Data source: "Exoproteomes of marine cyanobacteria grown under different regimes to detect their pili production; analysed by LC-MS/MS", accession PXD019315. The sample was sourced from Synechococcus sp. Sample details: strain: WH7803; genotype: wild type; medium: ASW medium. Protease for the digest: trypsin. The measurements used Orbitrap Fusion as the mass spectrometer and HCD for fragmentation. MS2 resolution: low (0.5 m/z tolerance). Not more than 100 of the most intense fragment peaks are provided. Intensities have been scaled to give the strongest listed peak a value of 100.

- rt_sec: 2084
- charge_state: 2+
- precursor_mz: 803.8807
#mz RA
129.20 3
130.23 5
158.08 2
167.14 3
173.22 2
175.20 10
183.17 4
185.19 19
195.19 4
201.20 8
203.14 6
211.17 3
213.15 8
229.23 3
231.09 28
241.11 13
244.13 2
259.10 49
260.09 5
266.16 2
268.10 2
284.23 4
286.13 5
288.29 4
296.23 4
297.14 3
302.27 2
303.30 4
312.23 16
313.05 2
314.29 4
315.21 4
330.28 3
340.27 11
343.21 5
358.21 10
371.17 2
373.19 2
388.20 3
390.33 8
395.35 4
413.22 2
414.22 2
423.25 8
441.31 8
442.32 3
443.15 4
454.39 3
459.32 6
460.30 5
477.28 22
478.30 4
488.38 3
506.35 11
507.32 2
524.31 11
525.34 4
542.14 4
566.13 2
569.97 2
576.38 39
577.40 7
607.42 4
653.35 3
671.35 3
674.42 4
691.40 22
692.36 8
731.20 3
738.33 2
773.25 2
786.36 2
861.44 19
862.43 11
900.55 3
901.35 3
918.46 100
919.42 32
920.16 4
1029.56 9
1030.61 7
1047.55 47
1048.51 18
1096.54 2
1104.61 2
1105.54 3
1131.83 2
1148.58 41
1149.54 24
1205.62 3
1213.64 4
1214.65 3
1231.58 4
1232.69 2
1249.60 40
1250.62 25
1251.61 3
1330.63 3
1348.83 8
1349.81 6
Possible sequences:
1. EEVTTEGGLDVSSQR [0.99]
Mods: none; Elemental formula: C64H107N19O29; Calculated monoisotopic mass: 1605.7482 Da; Precursor error: -0.8 ppm; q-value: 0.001; Neutral mass: 1605.747 Da; Order not fixed by the main ion series: G8-L9
Annotated peaks: y9 918.46 | b2 259.10 | y10 1047.55 | y11 1148.58 | y12 1249.60 | y5 576.38 | y9 iso1 919.42 | a2 231.09 | y12 iso1 1250.62 | y11 iso1 1149.54 | y6 691.40 | y4 477.28 | y8 861.44 | y10 iso1 1048.51 | b2-H2O 241.11 | b3-H2O 340.27 | y8 iso1 862.43 | y10++ 524.31 | y1 175.20 | b3 358.21 | y10-H2O 1029.56 | b4-H2O 441.31 | y3 390.33 | y6 iso1 692.36 | y5 iso1 577.40 | y12-H2O 1231.58 | y4 iso1 478.30 | y6-NH3 674.42 | y2 303.30 | b6-H2O 671.35 | a3 330.28 | b4-H2O iso1 442.32 | y13-H2O 1330.63 | y9-H2O 900.55 | y3-NH3 373.19 | y1-NH3 158.08